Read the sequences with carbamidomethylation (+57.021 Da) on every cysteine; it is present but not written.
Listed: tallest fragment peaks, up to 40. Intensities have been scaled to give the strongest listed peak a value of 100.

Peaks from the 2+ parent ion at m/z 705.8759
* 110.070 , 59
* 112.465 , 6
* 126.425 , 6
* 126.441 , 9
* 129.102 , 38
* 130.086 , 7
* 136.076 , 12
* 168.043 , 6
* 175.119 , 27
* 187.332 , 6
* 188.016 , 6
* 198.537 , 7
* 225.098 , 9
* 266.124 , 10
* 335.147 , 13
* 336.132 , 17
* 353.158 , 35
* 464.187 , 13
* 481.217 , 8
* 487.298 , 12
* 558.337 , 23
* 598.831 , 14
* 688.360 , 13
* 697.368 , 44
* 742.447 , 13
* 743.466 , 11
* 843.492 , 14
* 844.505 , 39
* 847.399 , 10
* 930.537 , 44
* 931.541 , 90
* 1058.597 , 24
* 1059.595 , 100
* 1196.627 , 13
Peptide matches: {"QSHQSTALAALQR": "very high"}
Modified residues: none
Molecular formula: C58H99N21O20
Precursor neutral mass: 1409.737 Da
Residues whose order the peaks leave open: Q1-H3, S5-T6, A7-L8, A10-Q12
Assignments: 110.070 (imm. H), 175.119 (y1), 225.098 (internal-SH), 266.124 (internal-HQ), 335.147 (b6^2), 336.132 (b3-17), 353.158 (b3), 464.187 (b4-17), 481.217 (b4), 487.298 (y4), 558.337 (y5), 697.368 (precursor-17^2), 742.447 (y7), 930.537 (y9), 1058.597 (y10)

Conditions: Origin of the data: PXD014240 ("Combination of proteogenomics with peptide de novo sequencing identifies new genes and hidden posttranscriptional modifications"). The sample is from Sordaria macrospora. Experimental condition: strain: R19027 (wild type); genotype: wild type; genome: PRJNA391581; material: mycelium; time: 7 days; medium: BMM liquid medium; method: trypsin digestion, pH 8. The peptides come from proteins digested with trypsin.